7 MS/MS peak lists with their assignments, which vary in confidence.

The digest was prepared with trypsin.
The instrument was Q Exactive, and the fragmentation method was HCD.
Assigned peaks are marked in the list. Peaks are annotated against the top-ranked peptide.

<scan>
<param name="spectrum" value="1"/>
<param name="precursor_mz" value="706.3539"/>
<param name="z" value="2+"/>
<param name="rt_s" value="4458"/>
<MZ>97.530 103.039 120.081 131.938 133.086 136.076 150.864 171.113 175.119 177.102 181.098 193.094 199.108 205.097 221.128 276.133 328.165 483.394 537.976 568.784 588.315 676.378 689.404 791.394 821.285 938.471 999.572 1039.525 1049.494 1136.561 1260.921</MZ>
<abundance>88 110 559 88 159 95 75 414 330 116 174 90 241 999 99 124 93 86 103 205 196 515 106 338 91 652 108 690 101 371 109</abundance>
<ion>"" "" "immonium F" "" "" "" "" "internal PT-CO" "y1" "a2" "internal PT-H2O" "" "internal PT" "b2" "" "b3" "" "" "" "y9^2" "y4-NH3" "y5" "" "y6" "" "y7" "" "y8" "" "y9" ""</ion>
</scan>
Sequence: FGAPTFDAW[Dioxidation]IVR (confidence 85%)
Monoisotopic mass: 1410.6932 Da
Explained intensity: 79%

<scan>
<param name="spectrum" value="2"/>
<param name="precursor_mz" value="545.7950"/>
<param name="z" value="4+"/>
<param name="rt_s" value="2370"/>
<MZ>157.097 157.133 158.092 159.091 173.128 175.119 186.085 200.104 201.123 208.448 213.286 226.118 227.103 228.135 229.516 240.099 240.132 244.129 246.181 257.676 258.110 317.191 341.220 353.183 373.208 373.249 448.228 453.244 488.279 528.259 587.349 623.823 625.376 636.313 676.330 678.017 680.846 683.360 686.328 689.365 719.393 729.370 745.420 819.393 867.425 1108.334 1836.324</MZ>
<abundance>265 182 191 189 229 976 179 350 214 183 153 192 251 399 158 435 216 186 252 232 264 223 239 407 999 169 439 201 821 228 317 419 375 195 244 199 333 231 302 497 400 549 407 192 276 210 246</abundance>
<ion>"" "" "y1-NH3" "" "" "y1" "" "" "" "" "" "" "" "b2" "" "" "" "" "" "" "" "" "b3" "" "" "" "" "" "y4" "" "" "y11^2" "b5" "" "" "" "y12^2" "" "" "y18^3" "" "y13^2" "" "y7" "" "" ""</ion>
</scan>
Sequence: LNLRQPPNATVRSEDEAIR isolated at M+1 (confidence 99%)
Monoisotopic mass: 2178.1505 Da
Explained intensity: 34%

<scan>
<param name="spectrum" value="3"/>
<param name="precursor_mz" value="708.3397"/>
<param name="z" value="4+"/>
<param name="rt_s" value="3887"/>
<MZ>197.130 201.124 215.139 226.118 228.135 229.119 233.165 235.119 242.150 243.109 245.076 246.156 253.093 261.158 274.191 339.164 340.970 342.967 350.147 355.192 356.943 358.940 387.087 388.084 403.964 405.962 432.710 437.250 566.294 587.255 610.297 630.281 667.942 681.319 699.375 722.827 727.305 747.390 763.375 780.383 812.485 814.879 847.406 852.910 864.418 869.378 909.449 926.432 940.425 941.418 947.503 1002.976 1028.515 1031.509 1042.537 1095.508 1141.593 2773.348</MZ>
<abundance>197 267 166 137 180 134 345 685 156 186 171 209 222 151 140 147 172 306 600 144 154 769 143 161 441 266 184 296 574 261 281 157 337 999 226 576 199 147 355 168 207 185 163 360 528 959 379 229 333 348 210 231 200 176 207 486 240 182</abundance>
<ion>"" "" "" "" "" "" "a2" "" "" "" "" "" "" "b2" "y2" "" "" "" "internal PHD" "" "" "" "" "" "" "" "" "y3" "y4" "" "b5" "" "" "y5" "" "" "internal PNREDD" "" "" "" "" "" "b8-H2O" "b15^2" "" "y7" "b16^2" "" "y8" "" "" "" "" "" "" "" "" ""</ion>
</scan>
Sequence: IFPHDPGTLPNREDDLAAGMDEYVR isolated at M+2 (confidence 90%)
Monoisotopic mass: 2827.3235 Da
Explained intensity: 34%

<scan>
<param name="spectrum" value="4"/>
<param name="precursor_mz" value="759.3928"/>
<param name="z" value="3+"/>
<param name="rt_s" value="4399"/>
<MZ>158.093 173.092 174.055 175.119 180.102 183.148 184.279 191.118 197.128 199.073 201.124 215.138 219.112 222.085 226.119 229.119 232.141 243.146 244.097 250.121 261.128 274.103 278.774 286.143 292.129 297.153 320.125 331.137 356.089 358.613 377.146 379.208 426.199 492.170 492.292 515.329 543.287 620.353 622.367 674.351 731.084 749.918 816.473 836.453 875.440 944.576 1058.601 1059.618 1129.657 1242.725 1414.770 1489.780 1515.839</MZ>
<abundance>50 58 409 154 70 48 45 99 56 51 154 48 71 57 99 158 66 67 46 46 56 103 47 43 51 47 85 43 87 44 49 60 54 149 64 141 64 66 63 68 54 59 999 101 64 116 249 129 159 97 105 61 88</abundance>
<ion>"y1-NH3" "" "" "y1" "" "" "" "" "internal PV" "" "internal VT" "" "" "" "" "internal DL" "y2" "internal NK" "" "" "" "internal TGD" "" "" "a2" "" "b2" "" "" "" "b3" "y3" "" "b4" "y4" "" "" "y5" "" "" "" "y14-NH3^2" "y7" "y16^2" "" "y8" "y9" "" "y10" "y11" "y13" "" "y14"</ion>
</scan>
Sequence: TW[Dioxidation]GDLGVTGDLANKPVQLFGR (confidence 90%)
Monoisotopic mass: 2275.1597 Da
Explained intensity: 60%

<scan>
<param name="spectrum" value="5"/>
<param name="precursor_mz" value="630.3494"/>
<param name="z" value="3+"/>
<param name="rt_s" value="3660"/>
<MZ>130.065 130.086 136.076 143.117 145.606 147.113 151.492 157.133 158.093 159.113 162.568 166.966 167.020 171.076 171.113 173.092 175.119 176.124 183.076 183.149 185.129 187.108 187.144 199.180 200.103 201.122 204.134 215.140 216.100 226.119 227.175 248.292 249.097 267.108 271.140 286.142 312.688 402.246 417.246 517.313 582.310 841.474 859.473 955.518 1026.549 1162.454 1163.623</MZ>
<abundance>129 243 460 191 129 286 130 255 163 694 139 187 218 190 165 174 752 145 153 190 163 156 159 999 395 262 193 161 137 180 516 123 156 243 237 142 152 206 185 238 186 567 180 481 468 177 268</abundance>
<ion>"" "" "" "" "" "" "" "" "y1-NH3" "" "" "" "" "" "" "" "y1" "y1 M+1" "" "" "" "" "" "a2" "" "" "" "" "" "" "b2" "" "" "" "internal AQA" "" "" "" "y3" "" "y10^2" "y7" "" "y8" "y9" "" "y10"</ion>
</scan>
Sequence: LLAQAVEHANPDLVLER isolated at M+1 (confidence 90%)
Monoisotopic mass: 1887.0214 Da
Explained intensity: 40%

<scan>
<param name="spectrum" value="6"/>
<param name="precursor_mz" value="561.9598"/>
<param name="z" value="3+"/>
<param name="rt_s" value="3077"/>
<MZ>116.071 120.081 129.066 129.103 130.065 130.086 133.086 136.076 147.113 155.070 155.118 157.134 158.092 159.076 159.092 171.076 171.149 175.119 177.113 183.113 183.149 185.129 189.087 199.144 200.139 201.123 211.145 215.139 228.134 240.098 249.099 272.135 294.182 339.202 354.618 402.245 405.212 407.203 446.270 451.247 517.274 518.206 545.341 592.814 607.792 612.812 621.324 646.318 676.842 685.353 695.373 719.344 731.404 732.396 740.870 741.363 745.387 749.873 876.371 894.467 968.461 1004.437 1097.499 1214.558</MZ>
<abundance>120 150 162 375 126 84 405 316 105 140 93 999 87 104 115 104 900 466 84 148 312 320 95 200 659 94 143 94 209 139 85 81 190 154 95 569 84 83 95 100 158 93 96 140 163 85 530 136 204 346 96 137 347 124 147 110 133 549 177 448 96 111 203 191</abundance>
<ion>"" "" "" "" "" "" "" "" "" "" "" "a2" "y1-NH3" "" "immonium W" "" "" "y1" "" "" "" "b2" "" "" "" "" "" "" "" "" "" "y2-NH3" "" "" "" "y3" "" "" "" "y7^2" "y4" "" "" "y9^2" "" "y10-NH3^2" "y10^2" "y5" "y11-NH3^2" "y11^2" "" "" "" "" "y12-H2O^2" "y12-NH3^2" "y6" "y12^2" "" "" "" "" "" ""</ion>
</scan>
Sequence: ALEQGPWRVEDINR isolated at M+1 (confidence 99%)
Monoisotopic mass: 1681.8536 Da
Explained intensity: 38%

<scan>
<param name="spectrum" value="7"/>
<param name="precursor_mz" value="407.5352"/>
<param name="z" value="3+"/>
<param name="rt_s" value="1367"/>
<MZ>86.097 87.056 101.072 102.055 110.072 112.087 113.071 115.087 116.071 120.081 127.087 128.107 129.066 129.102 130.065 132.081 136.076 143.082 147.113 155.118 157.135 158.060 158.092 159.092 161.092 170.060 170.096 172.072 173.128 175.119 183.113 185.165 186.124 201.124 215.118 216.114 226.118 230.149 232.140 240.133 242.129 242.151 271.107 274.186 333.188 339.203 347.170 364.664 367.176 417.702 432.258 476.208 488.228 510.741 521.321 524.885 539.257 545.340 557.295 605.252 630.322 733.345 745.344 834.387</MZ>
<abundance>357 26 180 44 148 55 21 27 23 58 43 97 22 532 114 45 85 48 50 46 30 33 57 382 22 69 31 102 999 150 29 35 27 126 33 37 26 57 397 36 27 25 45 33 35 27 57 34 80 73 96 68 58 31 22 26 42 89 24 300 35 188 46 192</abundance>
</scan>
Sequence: none found